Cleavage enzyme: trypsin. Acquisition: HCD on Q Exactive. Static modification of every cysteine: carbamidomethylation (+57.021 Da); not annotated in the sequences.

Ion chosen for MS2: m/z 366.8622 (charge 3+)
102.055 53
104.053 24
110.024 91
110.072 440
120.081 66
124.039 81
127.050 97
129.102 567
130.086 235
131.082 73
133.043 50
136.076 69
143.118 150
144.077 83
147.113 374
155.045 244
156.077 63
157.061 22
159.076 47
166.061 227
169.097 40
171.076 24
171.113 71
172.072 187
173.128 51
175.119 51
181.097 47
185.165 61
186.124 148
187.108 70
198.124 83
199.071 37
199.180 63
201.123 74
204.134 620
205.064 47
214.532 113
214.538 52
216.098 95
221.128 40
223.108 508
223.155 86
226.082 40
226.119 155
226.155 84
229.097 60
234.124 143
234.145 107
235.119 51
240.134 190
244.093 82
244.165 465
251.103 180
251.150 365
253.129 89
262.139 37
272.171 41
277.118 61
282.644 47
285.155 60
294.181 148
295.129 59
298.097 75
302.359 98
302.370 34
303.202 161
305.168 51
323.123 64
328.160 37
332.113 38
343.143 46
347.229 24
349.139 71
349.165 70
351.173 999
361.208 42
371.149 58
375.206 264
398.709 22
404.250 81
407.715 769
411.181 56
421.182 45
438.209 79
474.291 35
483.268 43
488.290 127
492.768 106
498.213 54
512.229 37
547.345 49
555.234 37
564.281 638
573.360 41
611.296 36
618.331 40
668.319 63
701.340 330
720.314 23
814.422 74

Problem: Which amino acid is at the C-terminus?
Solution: K (lysine).

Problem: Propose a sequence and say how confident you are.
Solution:
1. NGIIHCTVGK | 0.99

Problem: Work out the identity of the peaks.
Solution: 351.173 is y6^2 | 407.715 is y7^2 | 564.281 is y5 | 204.134 is y2 | 129.102 is y1-18 | 110.072 is immonium H | 147.113 is y1 | 251.150 is internal IH | 701.340 is y6 | 155.045 is b2-17 | 130.086 is y1-17 | 172.072 is b2 | 303.202 is y3 | 143.118 is internal GI-28 | 186.124 is y2-18 | 492.768 is y9^2 | 223.155 is internal IH-28 | 144.077 is a2 | 404.250 is y4 | 298.097 is internal HC | 814.422 is y7 | 201.123 is internal TV | 171.113 is internal GI | 187.108 is y2-17 | 285.155 is b3 | 411.181 is internal IHC | 498.213 is internal HCTV | 173.128 is internal TV-28 | 133.043 is immonium C(cam) | 282.644 is y5^2 | 512.229 is internal IHCT | 398.709 is y7-18^2

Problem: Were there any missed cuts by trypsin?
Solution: No, none.

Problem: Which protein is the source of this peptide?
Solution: Large ribosomal subunit protein uL1 (rplA, Q5ZYQ3), residues 168 to 177.

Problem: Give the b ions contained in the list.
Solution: b2 and b3.